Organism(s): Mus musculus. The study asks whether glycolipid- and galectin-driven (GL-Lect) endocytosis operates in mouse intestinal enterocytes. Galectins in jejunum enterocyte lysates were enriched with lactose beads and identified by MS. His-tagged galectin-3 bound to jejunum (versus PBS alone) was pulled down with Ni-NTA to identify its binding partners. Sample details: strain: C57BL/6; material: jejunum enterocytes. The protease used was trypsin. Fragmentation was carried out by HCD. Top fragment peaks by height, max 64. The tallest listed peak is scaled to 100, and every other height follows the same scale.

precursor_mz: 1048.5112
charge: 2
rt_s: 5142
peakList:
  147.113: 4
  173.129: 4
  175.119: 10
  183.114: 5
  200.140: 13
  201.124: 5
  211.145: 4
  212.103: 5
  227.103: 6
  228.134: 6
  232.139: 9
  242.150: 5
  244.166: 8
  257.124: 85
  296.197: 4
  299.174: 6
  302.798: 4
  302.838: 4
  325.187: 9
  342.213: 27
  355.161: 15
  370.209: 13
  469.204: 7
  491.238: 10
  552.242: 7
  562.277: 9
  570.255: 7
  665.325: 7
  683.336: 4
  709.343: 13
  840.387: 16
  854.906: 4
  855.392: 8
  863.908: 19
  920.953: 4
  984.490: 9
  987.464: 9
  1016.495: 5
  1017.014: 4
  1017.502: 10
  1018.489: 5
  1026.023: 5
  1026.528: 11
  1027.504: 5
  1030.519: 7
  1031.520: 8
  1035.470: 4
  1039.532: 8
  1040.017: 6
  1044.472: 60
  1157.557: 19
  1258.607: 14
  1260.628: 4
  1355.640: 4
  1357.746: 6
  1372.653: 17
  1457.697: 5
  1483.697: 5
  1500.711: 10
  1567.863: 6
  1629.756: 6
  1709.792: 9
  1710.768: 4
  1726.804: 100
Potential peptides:
- AANIPEQNTIGFMFAC(cam)VGR: high, 99%
Chemical formula: C91H142N26O27S2; Monoisotopic mass: 2094.9979 Da; Precursor error: +4.7 ppm; Intensity explained: 76%; Protein: F-box only protein 22 (Fbxo22, Q78JE5); Protein positions: 310-328; Organism: Mus musculus; Observed mass: 2095.008 Da
Annotated peaks:
- y15, 1726.804
- b3, 257.124
- y9, 1044.472
- a4, 342.213
- y10, 1157.557
- y15++, 863.908
- y12, 1372.653
- y7, 840.387
- int. PEQ, 355.161
- y11, 1258.607
- y6, 709.343
- b4, 370.209
- int. NI-CO, 200.140
- y1, 175.119
- y13, 1500.711
- y4, 491.238
- y5, 562.277
- int. NIP, 325.187
- y15-NH3, 1709.792
- y8, 987.464
- y2, 232.139
- y15-NH3++, 855.392
- int. PEQNT, 570.255
- int. PEQN, 469.204
- int. PE, 227.103
- y14, 1629.756
- int. ANI, 299.174
- int. NI, 228.134
- y13-NH3, 1483.697
- int. PEQNTI, 683.336
- int. IP, 211.145
- y15-H2O++, 854.906
- y12-NH3, 1355.640